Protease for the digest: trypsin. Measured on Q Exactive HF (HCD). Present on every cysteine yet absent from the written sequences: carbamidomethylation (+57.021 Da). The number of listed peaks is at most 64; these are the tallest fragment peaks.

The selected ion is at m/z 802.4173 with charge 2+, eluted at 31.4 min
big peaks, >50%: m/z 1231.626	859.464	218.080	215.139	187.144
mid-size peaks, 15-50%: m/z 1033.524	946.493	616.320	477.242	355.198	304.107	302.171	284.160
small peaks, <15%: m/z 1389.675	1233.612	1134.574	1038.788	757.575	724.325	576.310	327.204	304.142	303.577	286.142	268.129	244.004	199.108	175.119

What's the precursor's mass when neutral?
That works out to 1602.820 Da: (m/z − 1.00728) × 2.

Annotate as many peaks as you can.
175.12 is y1 +R, 477.24 is y4 +SQS, 576.31 is y5 +V, 859.46 is y8 +PSV, 946.49 is y9 +S, 1033.52 is y10 +S, 1134.57 is y11 +T, 1231.63 is y12 +P, 616.32 is y12^2, 215.14 is b2 +TL, 302.17 is b3 +S, 284.16 is b3-18, 355.20 is b4-18, 187.14 is a2, 199.11 is int. PT, 268.13 is int. PTS-18, 286.14 is int. PTS

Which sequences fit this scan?
TLSAPTSSPSVVSQSR
Probability correct: 99%
Lower-ranked matches: none

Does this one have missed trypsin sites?
It has none.